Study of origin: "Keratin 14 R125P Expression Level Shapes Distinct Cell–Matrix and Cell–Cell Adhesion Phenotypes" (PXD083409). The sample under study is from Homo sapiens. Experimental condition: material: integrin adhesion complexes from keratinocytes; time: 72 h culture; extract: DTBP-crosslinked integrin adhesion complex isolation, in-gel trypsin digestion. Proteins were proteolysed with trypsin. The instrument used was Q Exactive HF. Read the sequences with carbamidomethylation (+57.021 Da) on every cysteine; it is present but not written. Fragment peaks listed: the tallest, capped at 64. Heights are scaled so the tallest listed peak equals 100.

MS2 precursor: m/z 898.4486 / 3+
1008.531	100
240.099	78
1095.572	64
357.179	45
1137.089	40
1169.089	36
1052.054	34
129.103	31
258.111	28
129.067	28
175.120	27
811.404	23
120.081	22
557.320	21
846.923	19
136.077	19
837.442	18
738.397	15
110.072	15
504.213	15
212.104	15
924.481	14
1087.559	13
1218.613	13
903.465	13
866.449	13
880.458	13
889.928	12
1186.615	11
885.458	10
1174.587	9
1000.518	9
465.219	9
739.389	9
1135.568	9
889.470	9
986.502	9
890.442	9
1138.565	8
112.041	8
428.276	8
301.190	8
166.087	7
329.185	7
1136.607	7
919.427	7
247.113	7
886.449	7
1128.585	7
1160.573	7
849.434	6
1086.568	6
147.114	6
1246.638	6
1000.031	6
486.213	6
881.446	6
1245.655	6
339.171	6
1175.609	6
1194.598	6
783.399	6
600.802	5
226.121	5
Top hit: (+42.01)-SQVM(+15.99)SSPLLAGGHAVSLAPCDEPRR, 99%
Mods: acetylation on the N-terminus and oxidation on M4 | Elemental formula: C112H185N35O38S2 | Monoisotopic mass: 2692.3061 Da | Mass error: +6.6 ppm | Explained intensity: 65% | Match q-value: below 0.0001 | From protein: Tensin-4 (TNS4, Q8IZW8) | Position in protein: 2-26 | Observed mass: 2692.324 Da
Ions assigned: 110.072 (imm H); 129.067 (int AG); 175.120 (y1); 240.099 (b2-18); 247.113 (int VM(+15.99)); 258.111 (b2); 329.185 (a3); 339.171 (b3-18); 357.179 (b3); 428.276 (y3); 465.219 (y7^2+); 486.213 (b4-18); 504.213 (b4); 557.320 (y4); 600.802 (y10^2+); 811.404 (y15^2+); 846.923 (y16^2+); 903.465 (y17^2+); 1000.031 (y19-17^2+); 1008.531 (y19^2+); 1052.054 (y20^2+); 1086.568 (y21-18^2+); 1095.572 (y21^2+); 1137.089 (y22-64^2+); 1160.573 (y22-17^2+); 1169.089 (y22^2+); 1186.615 (y23-64^2+); 1218.613 (y23^2+)